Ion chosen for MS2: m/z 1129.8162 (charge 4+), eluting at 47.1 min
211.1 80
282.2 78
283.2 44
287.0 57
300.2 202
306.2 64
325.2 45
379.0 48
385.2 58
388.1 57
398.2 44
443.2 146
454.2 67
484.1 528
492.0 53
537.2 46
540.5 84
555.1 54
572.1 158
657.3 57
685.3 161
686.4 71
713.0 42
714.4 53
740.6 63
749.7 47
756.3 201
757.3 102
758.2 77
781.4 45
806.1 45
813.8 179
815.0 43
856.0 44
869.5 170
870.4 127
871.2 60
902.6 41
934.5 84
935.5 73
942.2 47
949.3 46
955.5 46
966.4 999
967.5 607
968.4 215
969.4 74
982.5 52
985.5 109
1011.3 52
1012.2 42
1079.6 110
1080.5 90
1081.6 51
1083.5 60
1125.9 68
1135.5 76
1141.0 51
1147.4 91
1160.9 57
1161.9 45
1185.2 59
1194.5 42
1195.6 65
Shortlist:
* LADLM(ox)EEHKTELAQLETLDNGKPINETTNGDIPLAIEHMR: firm, 99%
Chemical formula: C192H315N53O68S2; Monoisotopic mass: 4515.2261 Da; Error: +2.1 ppm; Explained intensity: 64%; Bond coverage: 15 of 39; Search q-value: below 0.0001; Source protein: Putative aldehyde dehydrogenase DhaS (dhaS, O34660); Position in protein: 90-129; Neutral mass: 4515.236 Da; Stretches of unproven order: L1-D3, L4-H8, T10-E11, L12-Q14, L15-E16, L18-D31, M39-R40
Interpreted peaks:
211.1 80 ?
282.2 78 b3-H2O
283.2 44 ?
287.0 57 ?
300.2 202 b3
306.2 64 y2
325.2 45 ?
379.0 48 ?
385.2 58 ?
388.1 57 ?
398.2 44 ?
443.2 146 y3
454.2 67 ?
484.1 528 y8++
492.0 53 ?
537.2 46 ?
540.5 84 y9++
555.1 54 ?
572.1 158 y4
657.3 57 b11++
685.3 161 y5
686.4 71 y5 iso1
713.0 42 ?
714.4 53 ?
740.6 63 ?
749.7 47 ?
756.3 201 y6
757.3 102 y6 iso1
758.2 77 ?
781.4 45 ?
806.1 45 ?
813.8 179 b14++
815.0 43 ?
856.0 44 ?
869.5 170 y7
870.4 127 ?
871.2 60 ?
902.6 41 ?
934.5 84 b16++
935.5 73 ?
942.2 47 ?
949.3 46 ?
955.5 46 b8
966.4 999 y8
967.5 607 y8 iso1
968.4 215 ?
969.4 74 ?
982.5 52 ?
985.5 109 b17++
1011.3 52 ?
1012.2 42 ?
1079.6 110 y9
1080.5 90 y9 iso1
1081.6 51 ?
1083.5 60 b9
1125.9 68 ?
1135.5 76 ?
1141.0 51 ?
1147.4 91 b20-H2O++ or b20-NH3++
1160.9 57 ?
1161.9 45 ?
1185.2 59 ?
1194.5 42 ?
1195.6 65 ?

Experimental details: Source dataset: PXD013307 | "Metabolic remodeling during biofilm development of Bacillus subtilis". This sample is of Bacillus subtilis subsp. subtilis NCIB 3610 = ATCC 6051 = DSM 10 origin. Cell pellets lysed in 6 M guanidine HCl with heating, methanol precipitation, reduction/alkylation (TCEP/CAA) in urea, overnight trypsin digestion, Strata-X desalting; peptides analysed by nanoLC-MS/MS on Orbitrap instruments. Sample conditions: strain: NCIB 3610; material: pellicle biofilm cells; time: 28 h. Proteins were digested with trypsin. The spectra were recorded with HCD fragmentation. Fragment masses are of low resolution, good to about 0.5 m/z.